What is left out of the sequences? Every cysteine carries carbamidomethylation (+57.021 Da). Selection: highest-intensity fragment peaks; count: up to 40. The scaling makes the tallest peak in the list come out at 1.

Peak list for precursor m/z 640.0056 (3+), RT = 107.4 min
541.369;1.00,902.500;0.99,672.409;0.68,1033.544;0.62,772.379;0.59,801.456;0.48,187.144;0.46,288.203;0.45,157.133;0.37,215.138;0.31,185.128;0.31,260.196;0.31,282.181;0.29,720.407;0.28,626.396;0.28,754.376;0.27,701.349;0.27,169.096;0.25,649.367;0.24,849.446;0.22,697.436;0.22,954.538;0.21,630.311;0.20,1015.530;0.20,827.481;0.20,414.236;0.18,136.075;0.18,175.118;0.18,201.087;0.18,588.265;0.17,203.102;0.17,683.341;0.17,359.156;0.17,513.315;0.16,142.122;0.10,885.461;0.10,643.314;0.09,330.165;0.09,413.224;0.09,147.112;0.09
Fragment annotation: 147.11 -> y1; 157.13 -> internal AL-28; 169.10 -> internal PA; 185.13 -> internal AL; 187.14 -> y3^2; 215.14 -> b2; 260.20 -> y2; 282.18 -> internal PAI; 330.17 -> b3; 359.16 -> internal TDAA; 541.37 -> y5; 630.31 -> b7; 672.41 -> y6; 683.34 -> b8-18; 701.35 -> b8; 754.38 -> b9-18; 772.38 -> b9; 801.46 -> y7; 885.46 -> b10; 902.50 -> y8; 1015.53 -> y9-18; 1033.54 -> y9
Best hit: ITDAASAAALMTEMPAIIK (prob. 99%)
Mods: none; From protein: Protein YffB (yffB, P24178); Position in protein: 73-91; Observed mass: 1916.995 Da; Residues the ladder does not order: I1-T2, A4-A7, P15-A16

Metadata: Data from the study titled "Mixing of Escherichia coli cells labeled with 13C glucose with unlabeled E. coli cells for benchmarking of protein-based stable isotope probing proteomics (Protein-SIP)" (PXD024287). organism=Escherichia coli. The proteins were cleaved with trypsin. Acquired on Q Exactive Plus with HCD.